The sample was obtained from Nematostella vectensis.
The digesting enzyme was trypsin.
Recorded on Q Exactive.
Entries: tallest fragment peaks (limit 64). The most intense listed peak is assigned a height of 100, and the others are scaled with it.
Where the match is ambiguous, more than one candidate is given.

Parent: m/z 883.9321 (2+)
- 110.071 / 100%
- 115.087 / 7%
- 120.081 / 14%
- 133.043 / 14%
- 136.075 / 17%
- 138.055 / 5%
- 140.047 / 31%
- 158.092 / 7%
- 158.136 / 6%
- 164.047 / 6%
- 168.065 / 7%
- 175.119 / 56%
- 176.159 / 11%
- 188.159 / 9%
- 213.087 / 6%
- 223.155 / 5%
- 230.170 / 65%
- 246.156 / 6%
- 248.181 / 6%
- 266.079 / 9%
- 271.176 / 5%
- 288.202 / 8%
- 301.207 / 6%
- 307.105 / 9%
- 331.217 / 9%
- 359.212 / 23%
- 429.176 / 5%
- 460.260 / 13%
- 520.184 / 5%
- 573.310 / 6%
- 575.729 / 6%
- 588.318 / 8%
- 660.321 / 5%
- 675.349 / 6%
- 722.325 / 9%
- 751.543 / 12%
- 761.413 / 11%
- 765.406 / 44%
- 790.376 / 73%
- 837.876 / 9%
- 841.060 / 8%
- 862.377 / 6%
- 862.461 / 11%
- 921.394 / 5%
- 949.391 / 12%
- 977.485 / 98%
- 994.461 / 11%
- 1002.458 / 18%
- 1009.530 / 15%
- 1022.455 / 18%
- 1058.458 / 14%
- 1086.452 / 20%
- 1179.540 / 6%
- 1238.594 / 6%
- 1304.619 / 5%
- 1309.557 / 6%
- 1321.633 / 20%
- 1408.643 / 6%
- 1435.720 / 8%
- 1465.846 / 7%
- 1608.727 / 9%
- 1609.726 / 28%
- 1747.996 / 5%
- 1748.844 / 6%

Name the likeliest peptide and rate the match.
[+229.1629]-ETQSDPDFC[+57.0215]IVAR, firm

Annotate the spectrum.
120.08 (F immonium); 133.04 (C(cam) immonium); 158.09 (y(1)-17); 175.12 (y(1)); 230.17 (intact tag); 246.16 (y(2)); 331.22 (a(1)); 359.21 (b(1)); 460.26 (b(2)); 520.18 (internal PDFC[+57.0215]); 588.32 (b(3)); 675.35 (b(4)); 765.41 (y(6)); 790.38 (b(5)); 977.49 (y(8)); 1002.46 (b(7)); 1179.54 (y(10)); 1309.56 (b(9)); 1408.64 (y(12))